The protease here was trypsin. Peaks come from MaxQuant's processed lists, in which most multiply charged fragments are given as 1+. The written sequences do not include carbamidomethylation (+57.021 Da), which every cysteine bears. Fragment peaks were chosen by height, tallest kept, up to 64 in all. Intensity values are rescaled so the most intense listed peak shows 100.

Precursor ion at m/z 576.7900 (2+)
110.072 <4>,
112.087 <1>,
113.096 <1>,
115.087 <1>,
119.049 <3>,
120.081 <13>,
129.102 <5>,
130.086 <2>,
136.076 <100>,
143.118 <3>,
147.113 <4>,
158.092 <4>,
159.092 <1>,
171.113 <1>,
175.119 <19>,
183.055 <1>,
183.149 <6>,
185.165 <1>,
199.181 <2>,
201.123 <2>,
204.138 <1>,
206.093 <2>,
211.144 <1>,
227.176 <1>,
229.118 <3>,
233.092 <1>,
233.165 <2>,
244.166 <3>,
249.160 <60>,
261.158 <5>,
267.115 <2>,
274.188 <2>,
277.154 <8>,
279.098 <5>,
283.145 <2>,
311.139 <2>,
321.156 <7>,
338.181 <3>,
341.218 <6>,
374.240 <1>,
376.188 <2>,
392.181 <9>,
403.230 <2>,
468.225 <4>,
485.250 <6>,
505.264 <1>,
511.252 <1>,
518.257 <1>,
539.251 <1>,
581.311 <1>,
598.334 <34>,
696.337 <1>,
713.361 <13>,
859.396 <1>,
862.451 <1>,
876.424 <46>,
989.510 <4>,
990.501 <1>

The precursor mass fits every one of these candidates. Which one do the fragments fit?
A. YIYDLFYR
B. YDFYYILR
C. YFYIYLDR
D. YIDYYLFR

Pick A, YIYDLFYR. b and y ions matched: 8 for A, 3 for B, 4 for C and 6 for D.

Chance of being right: 0.99
Assigned peaks: 112.087 imm R-NH3; 120.081 imm F; 136.076 imm Y; 158.092 y_1-NH3; 175.119 y_1; 201.123 int DL-CO; 229.118 int DL; 233.165 int LF-CO; 249.160 a_2; 261.158 int LF; 277.154 b_2; 279.098 int YD; 283.145 int FY-CO; 311.139 int FY; 321.156 y_2-NH3; 338.181 y_2; 376.188 int DLF; 392.181 int IYD; 468.225 y_3-NH3; 485.250 y_3; 505.264 int IYDL; 539.251 int YDLF; 581.311 y_4-NH3; 598.334 y_4; 696.337 y_5-NH3; 713.361 y_5; 859.396 y_6-NH3; 876.424 y_6; 989.510 y_7